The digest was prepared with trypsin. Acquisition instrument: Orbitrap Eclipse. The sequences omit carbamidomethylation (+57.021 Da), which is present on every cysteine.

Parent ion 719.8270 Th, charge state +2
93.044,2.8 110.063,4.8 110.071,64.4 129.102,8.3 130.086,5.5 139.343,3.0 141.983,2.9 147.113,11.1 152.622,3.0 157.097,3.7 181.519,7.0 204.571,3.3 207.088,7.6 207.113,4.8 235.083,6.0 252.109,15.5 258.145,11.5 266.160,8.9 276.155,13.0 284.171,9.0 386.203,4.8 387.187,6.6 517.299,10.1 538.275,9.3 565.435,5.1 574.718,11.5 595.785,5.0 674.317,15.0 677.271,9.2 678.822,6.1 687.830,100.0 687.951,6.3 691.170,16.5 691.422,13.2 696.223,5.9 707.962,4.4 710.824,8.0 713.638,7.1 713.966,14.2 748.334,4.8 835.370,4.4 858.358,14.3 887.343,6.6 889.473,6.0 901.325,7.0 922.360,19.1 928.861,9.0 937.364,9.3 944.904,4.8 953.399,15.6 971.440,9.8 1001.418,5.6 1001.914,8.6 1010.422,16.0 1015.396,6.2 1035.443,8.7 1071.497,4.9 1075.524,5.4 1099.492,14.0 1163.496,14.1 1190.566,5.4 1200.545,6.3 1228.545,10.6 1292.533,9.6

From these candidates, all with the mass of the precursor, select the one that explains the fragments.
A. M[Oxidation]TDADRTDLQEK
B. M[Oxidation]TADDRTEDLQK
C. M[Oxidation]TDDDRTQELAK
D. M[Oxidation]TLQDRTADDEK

Choose A, M[Oxidation]TDADRTDLQEK.

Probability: 0.99
Fragment matches: [(129.102, "y1-H2O"), (130.086, "y1-NH3"), (147.113, "y1"), (258.145, "y2-H2O"), (276.155, "y2"), (386.203, "y3-H2O"), (387.187, "y3-NH3"), (517.299, "y4"), (538.275, "y9++"), (595.785, "y10++"), (687.830, "parent-CH4SO++"), (710.824, "parent-H2O++"), (858.358, "b8-CH4SO"), (889.473, "y7"), (922.360, "b8"), (971.440, "b9-CH4SO"), (1035.443, "b9"), (1075.524, "y9"), (1163.496, "b10"), (1190.566, "y10"), (1228.545, "b11-CH4SO"), (1292.533, "b11")]